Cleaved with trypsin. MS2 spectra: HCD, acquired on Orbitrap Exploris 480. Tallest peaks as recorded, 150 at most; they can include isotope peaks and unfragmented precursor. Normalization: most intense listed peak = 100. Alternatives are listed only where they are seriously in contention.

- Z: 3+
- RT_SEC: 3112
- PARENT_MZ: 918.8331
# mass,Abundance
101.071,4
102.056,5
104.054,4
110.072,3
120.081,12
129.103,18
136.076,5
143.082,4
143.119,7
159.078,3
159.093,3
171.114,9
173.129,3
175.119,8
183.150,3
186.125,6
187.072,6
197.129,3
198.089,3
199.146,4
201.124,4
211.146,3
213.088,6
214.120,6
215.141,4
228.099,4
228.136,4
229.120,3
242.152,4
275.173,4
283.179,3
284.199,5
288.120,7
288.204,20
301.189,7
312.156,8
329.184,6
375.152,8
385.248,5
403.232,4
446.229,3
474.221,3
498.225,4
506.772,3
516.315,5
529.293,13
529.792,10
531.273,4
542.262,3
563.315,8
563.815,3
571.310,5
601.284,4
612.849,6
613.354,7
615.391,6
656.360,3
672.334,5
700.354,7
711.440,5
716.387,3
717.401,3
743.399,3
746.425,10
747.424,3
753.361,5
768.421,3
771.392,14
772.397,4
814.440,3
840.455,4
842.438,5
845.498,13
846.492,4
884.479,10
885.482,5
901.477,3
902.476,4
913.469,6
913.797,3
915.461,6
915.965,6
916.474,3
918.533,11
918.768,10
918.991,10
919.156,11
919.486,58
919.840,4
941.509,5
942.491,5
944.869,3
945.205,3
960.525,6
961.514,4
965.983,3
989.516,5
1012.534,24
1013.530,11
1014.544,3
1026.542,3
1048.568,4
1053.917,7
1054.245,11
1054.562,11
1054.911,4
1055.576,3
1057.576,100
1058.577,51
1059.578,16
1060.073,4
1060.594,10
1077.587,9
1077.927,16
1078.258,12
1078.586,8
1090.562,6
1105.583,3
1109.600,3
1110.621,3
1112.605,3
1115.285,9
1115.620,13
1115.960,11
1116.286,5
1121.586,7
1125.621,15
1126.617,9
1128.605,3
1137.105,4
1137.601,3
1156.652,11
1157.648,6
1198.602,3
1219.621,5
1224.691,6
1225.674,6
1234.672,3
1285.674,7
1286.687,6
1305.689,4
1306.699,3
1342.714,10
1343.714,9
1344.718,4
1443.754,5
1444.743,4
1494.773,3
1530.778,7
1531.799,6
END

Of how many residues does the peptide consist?
Length: 26 residues.

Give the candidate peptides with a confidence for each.
VALTGEEALQLVSTGEVPDVMVLDLR, very strong, 99%

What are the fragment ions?
immonium Q at 101.071, immonium E at 102.056, immonium M at 104.054, a2 at 143.119, int. TG at 159.078, b2 at 171.114, y1 at 175.119, int. GE at 187.072, int. VP at 197.129, int. EV-CO at 201.124, int. PD at 213.088, int. LT at 215.141, int. EV at 229.120, int. LQ at 242.152, b3 at 284.199, int. TGE at 288.120, y2 at 288.204, int. VPD at 312.156, int. STGE at 375.152, b4 at 385.248, y3 at 403.232, y4 at 516.315, y9 2+ at 529.293, y9 2+ iso1 at 529.792, b6 at 571.310, y5 at 615.391, b7 at 700.354, a8 at 743.399, y6 at 746.425, y6 iso1 at 747.424, b8 at 771.392, b8 iso1 at 772.397, y7 at 845.498, b9 at 884.479, b9 iso1 at 885.482, y8 at 960.525, b10 at 1012.534, b10 iso1 at 1013.530, y9 at 1057.576, y9 iso1 at 1058.577, y9 iso2 at 1059.578, b11 at 1125.621, b11 iso1 at 1126.617, y10 at 1156.652, y10 iso1 at 1157.648, b12 at 1224.691, y11 at 1285.674, y11 iso1 at 1286.687, y12 at 1342.714, y12 iso1 at 1343.714, y12 iso2 at 1344.718, y13 at 1443.754, y14 at 1530.778

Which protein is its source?
Response regulator (DVU_2966, Q726Z0, Nitratidesulfovibrio vulgaris), residues 32 to 57.

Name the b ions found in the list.
b2, b3, b4, b6, b7, b8, b9, b10, b11 and b12.